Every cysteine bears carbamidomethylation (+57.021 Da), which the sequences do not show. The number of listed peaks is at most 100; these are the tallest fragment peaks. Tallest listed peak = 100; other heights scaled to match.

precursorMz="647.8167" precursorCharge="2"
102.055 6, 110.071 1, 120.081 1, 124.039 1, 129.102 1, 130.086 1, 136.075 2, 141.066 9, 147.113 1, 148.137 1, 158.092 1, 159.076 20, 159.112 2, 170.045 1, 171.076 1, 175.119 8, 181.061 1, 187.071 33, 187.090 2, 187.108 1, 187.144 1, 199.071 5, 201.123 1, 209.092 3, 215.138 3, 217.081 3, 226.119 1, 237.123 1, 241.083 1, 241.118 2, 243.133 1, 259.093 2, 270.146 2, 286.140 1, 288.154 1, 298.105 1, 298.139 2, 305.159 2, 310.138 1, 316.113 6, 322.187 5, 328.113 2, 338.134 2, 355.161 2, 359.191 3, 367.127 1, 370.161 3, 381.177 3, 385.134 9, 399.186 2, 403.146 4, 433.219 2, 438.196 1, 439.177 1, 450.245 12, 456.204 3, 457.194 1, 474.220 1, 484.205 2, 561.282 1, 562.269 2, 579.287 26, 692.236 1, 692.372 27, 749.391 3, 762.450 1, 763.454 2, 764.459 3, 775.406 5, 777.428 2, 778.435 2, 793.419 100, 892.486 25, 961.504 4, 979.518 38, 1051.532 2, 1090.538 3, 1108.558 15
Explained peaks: 102.055 (immonium E) | 120.081 (immonium F) | 158.092 (y1-NH3) | 159.076 (a2) | 159.112 (int. SV-CO) | 175.119 (y1) | 187.071 (b2) | 187.108 (int. SV) | 187.144 (int. TL-CO) | 199.071 (int. ES-H2O) | 201.123 (int. VT) | 215.138 (int. TL) | 217.081 (int. ES) | 241.083 (int. EE-H2O) | 243.133 (int. LE) | 259.093 (int. EE) | 270.146 (int. SVT-H2O) | 288.154 (int. SVT) | 298.105 (b3-H2O) | 305.159 (y2-NH3) | 316.113 (b3) | 322.187 (y2) | 385.134 (b4-H2O) | 403.146 (b4) | 433.219 (y3-NH3) | 450.245 (y3) | 484.205 (b5-H2O) | 561.282 (y4-H2O) | 579.287 (y4) | 692.372 (y5) | 775.406 (y6-H2O) | 793.419 (y6) | 892.486 (y7) | 961.504 (y8-H2O) | 979.518 (y8) | 1108.558 (y9)
Proposed peptide: GEESVTLEQFR
Est. probability: 99%
Close rivals: none close
Modified residues: none | Chemical formula: C55H87N15O21 | Monoisotopic mass: 1293.6201 Da | Mass error: -1.0 ppm | Backbone bonds with an ion: 9 of 10 | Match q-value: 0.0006 | Precursor neutral mass: 1293.619 Da

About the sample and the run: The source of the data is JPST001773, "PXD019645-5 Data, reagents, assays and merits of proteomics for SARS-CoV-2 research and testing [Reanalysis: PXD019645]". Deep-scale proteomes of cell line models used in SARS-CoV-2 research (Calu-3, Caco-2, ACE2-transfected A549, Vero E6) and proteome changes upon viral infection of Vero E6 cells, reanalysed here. Digestion protease: trypsin. Data acquired on Orbitrap Fusion Lumos.